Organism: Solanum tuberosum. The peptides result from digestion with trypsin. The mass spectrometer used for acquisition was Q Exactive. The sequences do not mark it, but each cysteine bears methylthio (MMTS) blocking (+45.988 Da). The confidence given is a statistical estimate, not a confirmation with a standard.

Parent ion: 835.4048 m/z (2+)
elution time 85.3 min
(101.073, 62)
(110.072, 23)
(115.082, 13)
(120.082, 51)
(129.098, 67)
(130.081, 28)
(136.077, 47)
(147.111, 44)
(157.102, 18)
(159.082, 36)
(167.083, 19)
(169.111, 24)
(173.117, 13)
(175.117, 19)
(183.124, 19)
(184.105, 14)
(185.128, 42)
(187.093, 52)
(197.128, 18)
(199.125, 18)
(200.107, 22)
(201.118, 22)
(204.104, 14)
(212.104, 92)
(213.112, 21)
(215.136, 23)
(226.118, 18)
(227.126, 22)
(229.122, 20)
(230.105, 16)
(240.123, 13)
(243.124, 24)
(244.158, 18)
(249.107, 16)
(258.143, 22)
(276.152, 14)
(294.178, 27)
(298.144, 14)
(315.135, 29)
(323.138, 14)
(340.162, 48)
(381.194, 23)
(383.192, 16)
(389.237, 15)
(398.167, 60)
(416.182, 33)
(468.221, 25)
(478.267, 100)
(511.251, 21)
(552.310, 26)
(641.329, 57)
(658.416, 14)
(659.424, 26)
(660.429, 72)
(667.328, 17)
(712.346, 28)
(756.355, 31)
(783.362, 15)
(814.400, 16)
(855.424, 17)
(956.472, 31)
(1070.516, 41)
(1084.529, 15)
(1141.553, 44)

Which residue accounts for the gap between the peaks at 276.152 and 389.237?
The two peaks differ by 113.085; this matches leucine or isoleucine (L/I), residue mass 113.084.

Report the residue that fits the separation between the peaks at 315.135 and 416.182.
The spacing of 101.047 matches threonine (T), whose residue mass is 101.048.

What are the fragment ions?
mz,ion
147.11,y1 +K
276.15,y2 +E
389.24,y3 +L
552.31,y4 +Y
667.33,y5 +D
814.40,y6 +F
1070.52,y9 +GAQ
1141.55,y10 +A
315.14,b3 +DAQ
416.18,b4 +T
258.14,y2-H2O
398.17,b4-H2O
511.25,b5-H2O
120.08,Imm-F
136.08,Imm-Y

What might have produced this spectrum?
DAQTLAGAQFDYLEK (confidence 99%)

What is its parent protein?
GST N-terminal domain-containing protein (KY290_038256, A0ABQ7TYE7), residues 140 to 154 (shared; other genes: 3).

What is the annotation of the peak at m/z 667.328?
The peak at m/z 667.328 is y5: the last 5 residues (DYLEK), charge 1+.

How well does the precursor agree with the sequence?
Theoretical m/z = 835.4070, thus error = -2.7 ppm.

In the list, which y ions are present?
y1, y2, y3, y4, y5, y6, y9 and y10.